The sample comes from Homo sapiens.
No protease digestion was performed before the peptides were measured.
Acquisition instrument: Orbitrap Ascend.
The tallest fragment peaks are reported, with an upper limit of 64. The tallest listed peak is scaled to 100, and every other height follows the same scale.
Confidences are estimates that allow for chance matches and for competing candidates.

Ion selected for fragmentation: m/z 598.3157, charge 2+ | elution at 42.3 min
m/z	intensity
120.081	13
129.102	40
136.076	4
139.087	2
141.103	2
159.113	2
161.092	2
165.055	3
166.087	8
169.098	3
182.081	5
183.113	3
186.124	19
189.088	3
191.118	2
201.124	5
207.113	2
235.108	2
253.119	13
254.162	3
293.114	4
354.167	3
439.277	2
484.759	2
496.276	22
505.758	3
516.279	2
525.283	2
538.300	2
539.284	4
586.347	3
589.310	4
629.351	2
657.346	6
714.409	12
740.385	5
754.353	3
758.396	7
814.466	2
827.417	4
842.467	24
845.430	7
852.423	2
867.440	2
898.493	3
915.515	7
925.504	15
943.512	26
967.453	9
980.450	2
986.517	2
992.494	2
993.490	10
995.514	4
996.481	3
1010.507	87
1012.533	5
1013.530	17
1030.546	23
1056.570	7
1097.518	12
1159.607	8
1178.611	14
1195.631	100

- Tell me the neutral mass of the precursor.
  The value is 1194.617 Da, the product of (m/z − 1.00728) and 2.

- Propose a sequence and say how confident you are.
  GKPRFQQTSF (99%)

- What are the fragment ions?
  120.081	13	imm(F)
129.102	40	?
136.076	4	?
139.087	2	?
141.103	2	?
159.113	2	?
161.092	2	internal-TS-CO
165.055	3	?
166.087	8	y1
169.098	3	b2-NH3
182.081	5	?
183.113	3	?
186.124	19	b2
189.088	3	internal-TS
191.118	2	?
201.124	5	?
207.113	2	?
235.108	2	y2-H2O
253.119	13	y2
254.162	3	internal-PR
293.114	4	?
354.167	3	y3
439.277	2	b4
484.759	2	?
496.276	22	?
505.758	3	y8++
516.279	2	?
525.283	2	?
538.300	2	?
539.284	4	?
586.347	3	b5
589.310	4	precursor-H2O++
629.351	2	?
657.346	6	internal-PRFQQ
714.409	12	b6
740.385	5	?
754.353	3	?
758.396	7	internal-PRFQQT
814.466	2	a7
827.417	4	?
842.467	24	b7
845.430	7	?
852.423	2	?
867.440	2	?
898.493	3	?
915.515	7	a8
925.504	15	b8-H2O
943.512	26	b8
967.453	9	?
980.450	2	?
986.517	2	?
992.494	2	y8-H2O
993.490	10	y8-NH3
995.514	4	?
996.481	3	?
1010.507	87	y8
1012.533	5	b9-H2O
1013.530	17	?
1030.546	23	b9
1056.570	7	?
1097.518	12	?
1159.607	8	?
1178.611	14	?
1195.631	100	precursor

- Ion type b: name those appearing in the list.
  b2, b4, b5, b6, b7, b8 and b9.

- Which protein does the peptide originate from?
  Sideroflexin-5 (SFXN5, Q8TD22), residues 28 to 37.

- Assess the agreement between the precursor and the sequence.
  m/z calculated: 598.3146. Resulting error: +1.9 ppm.